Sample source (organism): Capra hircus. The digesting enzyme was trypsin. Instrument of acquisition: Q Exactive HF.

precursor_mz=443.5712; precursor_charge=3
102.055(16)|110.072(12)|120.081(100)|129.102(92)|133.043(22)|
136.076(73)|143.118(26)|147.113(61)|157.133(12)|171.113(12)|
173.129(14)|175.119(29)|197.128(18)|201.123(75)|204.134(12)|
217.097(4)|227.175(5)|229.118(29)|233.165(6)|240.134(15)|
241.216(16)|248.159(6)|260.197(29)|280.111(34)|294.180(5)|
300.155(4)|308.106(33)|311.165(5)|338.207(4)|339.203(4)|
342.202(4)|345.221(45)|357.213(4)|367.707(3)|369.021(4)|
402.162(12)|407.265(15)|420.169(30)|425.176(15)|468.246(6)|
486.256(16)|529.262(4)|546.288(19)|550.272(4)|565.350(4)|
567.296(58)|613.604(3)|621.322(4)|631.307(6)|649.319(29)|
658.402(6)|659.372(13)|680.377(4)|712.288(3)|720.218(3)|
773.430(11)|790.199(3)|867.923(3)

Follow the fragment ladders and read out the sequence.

The precursor's neutral mass is 1327.692 Da, given m/z 443.5712 and charge 3+.

y series, C-terminal residue first, counted from water plus a proton (19.018):
y1 147.113: +128.095 = K
y2 260.197: +113.084 = L/I
y3 407.265: +147.068 = F
y4 567.296: +160.031 = C(+57.02)
y5 680.377: +113.081 = L/I
Spacing between the final y ion and MH+: 648.32 = a stretch of undetermined residues

With a proton (1.007) as the starting point, the b ladder from the N-terminus reads:
b2 229.118: +228.111 = a gap that may be D + L/I, or E + V, or M + P (this step gives no order)
b3 357.213: +128.095 = K
b4 486.256: +129.043 = E
b5 649.319: +163.063 = Y

Result: [gap 228.111]KEYLC[Carbamidomethyl]FLK, incomplete where a mass is shown. Leu and Ile weigh the same, so both are written L.

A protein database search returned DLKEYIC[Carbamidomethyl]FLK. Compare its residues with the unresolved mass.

The gap of 228.111 is DL, calculated 228.111.
The peptide's calculated mass is 1327.685 Da.

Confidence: very strong
Fragment assignments: 102.055 -> imm. E, 120.081 -> imm. F, 129.102 -> y1-H2O, 133.043 -> imm. C(cam), 136.076 -> imm. Y, 147.113 -> y1, 201.123 -> a2, 204.134 -> y3^2, 229.118 -> b2, 260.197 -> y2, 280.111 -> internal C[Carbamidomethyl]F-CO, 308.106 -> internal C[Carbamidomethyl]F, 339.203 -> b3-H2O, 357.213 -> b3, 407.265 -> y3, 468.246 -> b4-H2O, 486.256 -> b4, 550.272 -> y4-NH3, 567.296 -> y4, 621.322 -> a5, 631.307 -> b5-H2O, 649.319 -> b5, 680.377 -> y5